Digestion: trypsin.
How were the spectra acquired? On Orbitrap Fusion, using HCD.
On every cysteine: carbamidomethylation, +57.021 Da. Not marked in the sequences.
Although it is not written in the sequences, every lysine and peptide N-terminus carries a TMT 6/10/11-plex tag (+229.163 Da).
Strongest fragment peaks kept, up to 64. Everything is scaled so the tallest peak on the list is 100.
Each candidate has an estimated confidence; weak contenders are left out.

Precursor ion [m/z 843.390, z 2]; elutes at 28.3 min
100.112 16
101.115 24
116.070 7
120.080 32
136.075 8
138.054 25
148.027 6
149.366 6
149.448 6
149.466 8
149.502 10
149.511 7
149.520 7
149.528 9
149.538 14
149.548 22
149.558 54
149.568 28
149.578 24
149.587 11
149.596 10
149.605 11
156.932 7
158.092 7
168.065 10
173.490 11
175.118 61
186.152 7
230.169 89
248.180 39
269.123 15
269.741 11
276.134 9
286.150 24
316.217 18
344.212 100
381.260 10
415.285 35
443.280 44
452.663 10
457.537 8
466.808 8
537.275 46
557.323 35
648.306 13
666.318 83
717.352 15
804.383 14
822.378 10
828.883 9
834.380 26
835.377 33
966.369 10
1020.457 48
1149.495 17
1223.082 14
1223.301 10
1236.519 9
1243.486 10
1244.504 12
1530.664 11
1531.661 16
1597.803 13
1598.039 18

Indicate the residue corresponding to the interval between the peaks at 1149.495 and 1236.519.
Observed difference: 87.024. Matching residue: serine (S). Residue mass: 87.032.

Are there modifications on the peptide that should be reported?
Modifications to report: none.

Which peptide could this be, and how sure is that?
{"NVNCSTDESFQR": "very high"}

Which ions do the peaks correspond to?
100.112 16 ?
101.115 24 ?
116.070 7 ?
120.080 32 imm F
136.075 8 ?
138.054 25 ?
148.027 6 ?
149.366 6 ?
149.448 6 ?
149.466 8 ?
149.502 10 ?
149.511 7 ?
149.520 7 ?
149.528 9 ?
149.538 14 ?
149.548 22 ?
149.558 54 ?
149.568 28 ?
149.578 24 ?
149.587 11 ?
149.596 10 ?
149.605 11 ?
156.932 7 ?
158.092 7 y1-NH3
168.065 10 ?
173.490 11 ?
175.118 61 y1
186.152 7 ?
230.169 89 cleaved tag
248.180 39 ?
269.123 15 ?
269.741 11 ?
276.134 9 int FQ
286.150 24 y2-NH3
316.217 18 a1
344.212 100 b1
381.260 10 ?
415.285 35 a2
443.280 44 b2
452.663 10 ?
457.537 8 ?
466.808 8 ?
537.275 46 y4
557.323 35 b3
648.306 13 y5-H2O
666.318 83 y5
717.352 15 b4
804.383 14 b5
822.378 10 ?
828.883 9 ?
834.380 26 precursor-H2O^2
835.377 33 ?
966.369 10 ?
1020.457 48 b7
1149.495 17 b8
1223.082 14 ?
1223.301 10 ?
1236.519 9 b9
1243.486 10 y10
1244.504 12 ?
1530.664 11 ?
1531.661 16 ?
1597.803 13 ?
1598.039 18 ?

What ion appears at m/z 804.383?
At m/z 804.383: b5, corresponding to the first 5 residues (NVNCS), charge 1+.

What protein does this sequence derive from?
hydroxymethylglutaryl-CoA lyase (HMGCL, I3LIL5), residues 186 to 197 (not unique: other genes encoding it, 2).

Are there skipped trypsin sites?
Zero.

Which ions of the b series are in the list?
b1, b2, b3, b4, b5, b7, b8 and b9.